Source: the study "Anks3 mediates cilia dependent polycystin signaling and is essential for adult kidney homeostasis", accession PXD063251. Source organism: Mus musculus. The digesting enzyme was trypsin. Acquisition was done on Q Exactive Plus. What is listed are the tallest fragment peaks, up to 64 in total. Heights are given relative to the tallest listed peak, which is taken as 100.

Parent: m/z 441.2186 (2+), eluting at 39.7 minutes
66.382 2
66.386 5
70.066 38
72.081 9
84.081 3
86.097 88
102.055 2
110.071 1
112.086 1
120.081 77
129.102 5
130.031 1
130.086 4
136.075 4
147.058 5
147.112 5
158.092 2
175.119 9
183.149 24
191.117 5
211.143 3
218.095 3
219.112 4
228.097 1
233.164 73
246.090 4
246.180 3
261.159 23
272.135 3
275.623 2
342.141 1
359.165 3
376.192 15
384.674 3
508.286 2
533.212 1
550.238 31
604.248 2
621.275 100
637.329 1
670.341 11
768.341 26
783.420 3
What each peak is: 175.119 [y(1)], 376.192 [y(3)], 550.238 [y(4)], 275.623 [y(4)^2], 621.275 [y(5)], 768.341 [y(6)], 384.674 [y(6)^2], 261.159 [b(2)], 158.092 [y(1)-NH3], 272.135 [y(2)-NH3], 359.165 [y(3)-NH3], 533.212 [y(4)-NH3], 604.248 [y(5)-NH3], 233.164 [a(2)], 191.117 [FA-CO internal], 218.095 [AC[Propionamide]-CO internal], 219.112 [FA internal], 246.090 [AC[Propionamide] internal], 86.097 [immonium L/I], 112.086 [immonium R-NH3], 120.081 [immonium F]
Sequences that fit: {"LFAC[Propionamide]SNR": "90%"}
Mods: propionamide on C4
Molecular formula: C37H60N12O11S
Calculated monoisotopic mass: 880.4225 Da
Share of listed intensity explained: 78%
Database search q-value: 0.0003
Organism: Mus musculus
Neutral mass: 880.423 Da